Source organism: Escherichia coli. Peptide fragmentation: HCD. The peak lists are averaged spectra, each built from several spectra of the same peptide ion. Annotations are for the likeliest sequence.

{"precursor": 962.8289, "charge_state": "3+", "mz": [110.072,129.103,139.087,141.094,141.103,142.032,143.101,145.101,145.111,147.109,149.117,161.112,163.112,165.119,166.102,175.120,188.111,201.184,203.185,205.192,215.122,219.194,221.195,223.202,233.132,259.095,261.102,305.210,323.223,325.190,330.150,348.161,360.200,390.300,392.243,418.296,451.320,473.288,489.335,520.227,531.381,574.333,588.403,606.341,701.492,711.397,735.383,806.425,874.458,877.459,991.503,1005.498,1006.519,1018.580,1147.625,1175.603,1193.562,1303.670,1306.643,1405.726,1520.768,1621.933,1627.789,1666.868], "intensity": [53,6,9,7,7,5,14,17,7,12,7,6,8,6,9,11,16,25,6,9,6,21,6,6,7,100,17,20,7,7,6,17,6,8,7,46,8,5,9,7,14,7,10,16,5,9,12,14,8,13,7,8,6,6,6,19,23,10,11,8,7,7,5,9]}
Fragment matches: 110.07 [imm(H)], 418.30 [b1], 305.21 [tag ion], 1175.60 [y10], 531.38 [b2], 175.12 [y1], 1303.67 [y11], 711.40 [y6], 1005.50 [y8], 390.30 [a1], 874.46 [y7], 574.33 [y5], 360.20 [y3], 1147.63 [b8], 1018.58 [b7], 473.29 [y4]
Candidate: [iTRAQ8plex]-IITVDGDEIGEHQGLMYHTLGQR (very strong)
Elemental formula: C118[13C]7H200N35[15N]O40S
Source protein: tRNA-specific 2-thiouridylase MnmA (mnmA, P25745)
Protein positions: 221-243
Species: Escherichia coli